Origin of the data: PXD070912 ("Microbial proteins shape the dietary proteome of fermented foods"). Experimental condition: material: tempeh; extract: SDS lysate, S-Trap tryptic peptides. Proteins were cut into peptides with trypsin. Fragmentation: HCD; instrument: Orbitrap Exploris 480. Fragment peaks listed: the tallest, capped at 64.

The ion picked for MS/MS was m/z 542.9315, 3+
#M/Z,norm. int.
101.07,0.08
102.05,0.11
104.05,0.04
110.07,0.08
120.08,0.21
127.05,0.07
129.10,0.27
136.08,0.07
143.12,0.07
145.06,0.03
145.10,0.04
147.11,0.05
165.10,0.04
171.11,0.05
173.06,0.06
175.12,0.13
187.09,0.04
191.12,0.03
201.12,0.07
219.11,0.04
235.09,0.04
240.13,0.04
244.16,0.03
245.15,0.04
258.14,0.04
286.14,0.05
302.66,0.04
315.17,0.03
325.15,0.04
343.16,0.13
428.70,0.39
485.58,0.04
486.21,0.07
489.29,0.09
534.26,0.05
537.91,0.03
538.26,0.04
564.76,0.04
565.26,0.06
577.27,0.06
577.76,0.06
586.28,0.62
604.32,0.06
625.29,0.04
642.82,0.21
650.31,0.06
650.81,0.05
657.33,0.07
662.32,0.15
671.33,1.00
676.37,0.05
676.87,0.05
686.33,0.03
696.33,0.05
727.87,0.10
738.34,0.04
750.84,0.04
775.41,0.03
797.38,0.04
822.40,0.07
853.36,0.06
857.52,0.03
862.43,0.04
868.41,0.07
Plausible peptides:
1. GDIGISIDHDDGTRR, confident, 99%
Mods: none | Error: -1.9 ppm | Cleavages seen: 9 of 14 | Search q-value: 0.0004 | Precursor neutral mass: 1625.773 Da | Stretches of unproven order: G1-D2, S6-I7, H9-D10, G12-R14
Annotated peaks:
ion	m/z
Imm-H	110.07
internal IG-CO	143.12
a2	145.06
internal IG	171.11
b2	173.06
y1	175.12
internal IS	201.12
y4²⁺	245.15
a3	258.14
b3	286.14
y5²⁺	302.66
a4	315.17
b4-H2O	325.15
b4	343.16
y7²⁺	428.70
y13³⁺	485.58
y8²⁺	486.21
y4	489.29
y10-H2O²⁺	577.27
y10-NH3²⁺	577.76
y10²⁺	586.28
y5	604.32
y11²⁺	642.82
y12-H2O²⁺	662.32
y12²⁺	671.33
y13²⁺	727.87